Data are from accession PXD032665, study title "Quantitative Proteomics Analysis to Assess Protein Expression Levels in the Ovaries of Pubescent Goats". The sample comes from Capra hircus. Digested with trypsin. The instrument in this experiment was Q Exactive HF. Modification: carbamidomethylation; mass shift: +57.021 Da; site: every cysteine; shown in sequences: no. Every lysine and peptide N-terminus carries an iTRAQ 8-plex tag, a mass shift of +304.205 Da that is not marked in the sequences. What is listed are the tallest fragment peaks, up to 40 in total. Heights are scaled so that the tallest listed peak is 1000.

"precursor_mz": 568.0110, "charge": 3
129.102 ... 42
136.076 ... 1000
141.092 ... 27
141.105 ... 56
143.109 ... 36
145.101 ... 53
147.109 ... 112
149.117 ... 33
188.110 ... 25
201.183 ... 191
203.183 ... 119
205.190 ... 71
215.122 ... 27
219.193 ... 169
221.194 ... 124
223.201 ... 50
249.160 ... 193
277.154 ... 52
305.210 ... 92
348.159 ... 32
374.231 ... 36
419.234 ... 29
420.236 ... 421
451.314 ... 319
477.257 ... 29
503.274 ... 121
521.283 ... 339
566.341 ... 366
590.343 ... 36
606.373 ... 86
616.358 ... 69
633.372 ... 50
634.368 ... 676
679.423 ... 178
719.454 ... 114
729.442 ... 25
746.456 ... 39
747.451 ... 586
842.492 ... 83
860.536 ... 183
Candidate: N(+0.98)TLIIYLDK (prob. 0.99)
Mods: deamidation on N1
Molecular formula: C65[13C]14H132N16[15N]2O22
Intensity explained: 78%
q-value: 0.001
Observed mass: 1701.011 Da
Fragment annotation:
136.076 Y immonium
249.160 internal IY-CO
277.154 internal IY
305.210 whole tag
420.236 b1
451.314 y1
503.274 b2-H2O
521.283 b2
566.341 y2
606.373 a3
616.358 b3-H2O
634.368 b3
679.423 y3
719.454 a4
729.442 b4-H2O
747.451 b4
842.492 y4
860.536 b5